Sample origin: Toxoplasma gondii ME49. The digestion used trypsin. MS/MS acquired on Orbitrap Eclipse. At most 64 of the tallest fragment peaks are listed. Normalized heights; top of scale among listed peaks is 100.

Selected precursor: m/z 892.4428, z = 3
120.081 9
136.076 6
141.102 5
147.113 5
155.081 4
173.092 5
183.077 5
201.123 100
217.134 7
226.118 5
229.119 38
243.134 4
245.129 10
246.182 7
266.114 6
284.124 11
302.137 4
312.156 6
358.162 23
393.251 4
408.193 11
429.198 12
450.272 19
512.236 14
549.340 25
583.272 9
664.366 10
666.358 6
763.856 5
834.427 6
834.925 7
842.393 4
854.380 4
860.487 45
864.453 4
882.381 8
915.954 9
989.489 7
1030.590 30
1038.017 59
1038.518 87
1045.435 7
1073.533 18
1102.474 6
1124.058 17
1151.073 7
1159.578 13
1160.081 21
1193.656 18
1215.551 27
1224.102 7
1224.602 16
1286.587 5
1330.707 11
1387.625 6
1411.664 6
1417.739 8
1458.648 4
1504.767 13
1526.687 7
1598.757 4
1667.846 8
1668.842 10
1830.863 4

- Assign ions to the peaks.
  120.081 -> F immonium, 136.076 -> Y immonium, 147.113 -> y1, 155.081 -> internal AT-H2O, 173.092 -> internal AT, 201.123 -> a2, 217.134 -> internal PF-CO, 229.119 -> b2, 243.134 -> internal IE, 245.129 -> internal PF, 246.182 -> y2, 284.124 -> internal EAT-H2O, 302.137 -> internal EAT, 312.156 -> internal PVD, 358.162 -> b3, 393.251 -> y3, 408.193 -> internal PFY, 429.198 -> b4, 450.272 -> y4, 512.236 -> b5-H2O, 549.340 -> y5, 583.272 -> b6-H2O, 664.366 -> y6, 834.427 -> y15²⁺, 834.925 -> y15²⁺ 13C, 860.487 -> y8, 915.954 -> y16²⁺, 989.489 -> y17²⁺, 1030.590 -> y10, 1038.017 -> y18²⁺, 1038.518 -> y18²⁺ 13C, 1073.533 -> y19²⁺, 1124.058 -> y20²⁺, 1151.073 -> y21-NH3²⁺, 1159.578 -> y21²⁺, 1160.081 -> y21²⁺ 13C, 1193.656 -> y11, 1215.551 -> b22²⁺, 1224.102 -> y22²⁺, 1224.602 -> y22²⁺ 13C, 1330.707 -> y12, 1417.739 -> y13, 1504.767 -> y14, 1667.846 -> y15, 1668.842 -> y15 13C

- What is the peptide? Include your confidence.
  DIEATAPFYYSSHYGLPVDVGFVK, firm

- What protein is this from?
  Transmembrane protein (TGME49_253370, S8GTD8), residues 563 to 586.